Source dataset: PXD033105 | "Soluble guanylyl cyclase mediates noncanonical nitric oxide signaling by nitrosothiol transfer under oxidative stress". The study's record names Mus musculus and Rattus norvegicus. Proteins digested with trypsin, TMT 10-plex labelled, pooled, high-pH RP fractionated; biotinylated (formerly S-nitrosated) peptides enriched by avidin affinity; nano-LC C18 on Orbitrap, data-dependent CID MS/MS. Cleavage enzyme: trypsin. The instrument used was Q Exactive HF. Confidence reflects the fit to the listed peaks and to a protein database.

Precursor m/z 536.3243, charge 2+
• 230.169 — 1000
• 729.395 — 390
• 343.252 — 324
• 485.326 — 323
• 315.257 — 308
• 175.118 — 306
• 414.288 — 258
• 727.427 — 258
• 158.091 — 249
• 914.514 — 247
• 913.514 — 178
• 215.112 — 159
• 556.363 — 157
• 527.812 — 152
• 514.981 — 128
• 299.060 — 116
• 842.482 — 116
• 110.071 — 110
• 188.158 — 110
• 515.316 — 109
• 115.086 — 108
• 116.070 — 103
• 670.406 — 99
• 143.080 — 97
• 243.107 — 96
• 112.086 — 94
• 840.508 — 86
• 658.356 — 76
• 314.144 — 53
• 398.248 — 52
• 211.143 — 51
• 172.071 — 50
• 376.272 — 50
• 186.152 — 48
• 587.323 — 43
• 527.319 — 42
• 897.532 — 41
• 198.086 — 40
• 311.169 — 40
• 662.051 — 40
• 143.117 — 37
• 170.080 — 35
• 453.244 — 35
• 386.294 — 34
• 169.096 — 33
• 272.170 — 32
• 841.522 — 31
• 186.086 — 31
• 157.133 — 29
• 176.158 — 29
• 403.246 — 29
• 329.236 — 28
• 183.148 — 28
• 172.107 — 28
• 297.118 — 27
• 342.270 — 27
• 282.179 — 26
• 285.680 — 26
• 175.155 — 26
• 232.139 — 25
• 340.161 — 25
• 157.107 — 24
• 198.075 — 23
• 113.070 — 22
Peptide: [TMT6plex]-IAAANGIGR
Confidence in the match: almost certain, 99%
Elemental formula: C43[13C]4H83N14[15N]O13 | Monoisotopic mass: 1070.6399 Da | Precursor error: -5.5 ppm | Matched intensity: 70% | Cleavages seen: 8 of 8 | Measured neutral mass: 1070.634 Da | Residues whose order the peaks leave open: none
Matched peaks: 175.12 y1 +R, 232.14 y2 +G, 587.32 y6, 658.36 y7 +A, 729.40 y8 +A, 343.25 b1 +[TMT6plex]-I, 414.29 b2 +A, 485.33 b3 +A, 556.36 b4 +A, 670.41 b5 +N, 727.43 b6 +G, 840.51 b7 +I, 897.53 b8 +G, 157.11 y1-18, 158.09 y1-17, 215.11 y2-17, 315.26 a1, 386.29 a2, 527.32 precursor-18^2, 527.81 precursor-17^2, 115.09 internal AA-28, 143.08 internal AA, 172.07 internal NG, 186.09 internal AN, 243.11 internal ANG, 314.14 internal AANG, 112.09 immonium R-17, 230.17 tag ion